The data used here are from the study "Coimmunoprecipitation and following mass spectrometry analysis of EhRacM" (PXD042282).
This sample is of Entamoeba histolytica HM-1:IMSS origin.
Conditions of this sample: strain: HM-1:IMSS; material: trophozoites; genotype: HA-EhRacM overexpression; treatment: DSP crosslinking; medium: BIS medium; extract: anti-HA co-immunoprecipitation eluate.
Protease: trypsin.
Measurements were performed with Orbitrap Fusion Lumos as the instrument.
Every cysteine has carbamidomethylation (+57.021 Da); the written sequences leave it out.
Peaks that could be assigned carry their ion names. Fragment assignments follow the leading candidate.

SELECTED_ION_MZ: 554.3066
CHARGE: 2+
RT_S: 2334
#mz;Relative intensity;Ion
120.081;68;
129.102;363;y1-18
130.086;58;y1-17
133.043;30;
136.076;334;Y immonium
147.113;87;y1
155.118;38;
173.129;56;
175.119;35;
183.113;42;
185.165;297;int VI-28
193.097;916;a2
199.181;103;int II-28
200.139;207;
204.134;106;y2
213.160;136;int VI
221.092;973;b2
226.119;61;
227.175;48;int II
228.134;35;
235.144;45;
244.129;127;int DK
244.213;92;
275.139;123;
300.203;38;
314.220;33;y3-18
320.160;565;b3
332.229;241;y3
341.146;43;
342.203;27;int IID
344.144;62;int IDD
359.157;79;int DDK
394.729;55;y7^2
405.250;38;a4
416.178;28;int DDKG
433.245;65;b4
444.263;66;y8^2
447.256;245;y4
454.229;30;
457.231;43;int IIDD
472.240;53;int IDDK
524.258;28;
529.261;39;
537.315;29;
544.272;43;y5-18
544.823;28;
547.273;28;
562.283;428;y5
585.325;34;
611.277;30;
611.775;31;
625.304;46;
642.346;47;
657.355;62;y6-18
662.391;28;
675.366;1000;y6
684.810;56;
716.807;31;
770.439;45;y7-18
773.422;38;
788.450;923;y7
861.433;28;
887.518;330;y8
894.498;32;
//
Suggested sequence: GYVIIDDKGK (near certain, 99%)
Molecular formula: C50H82N12O16 | Calculated monoisotopic mass: 1106.5972 Da | Explained intensity: 84% | Precursor neutral mass: 1106.599 Da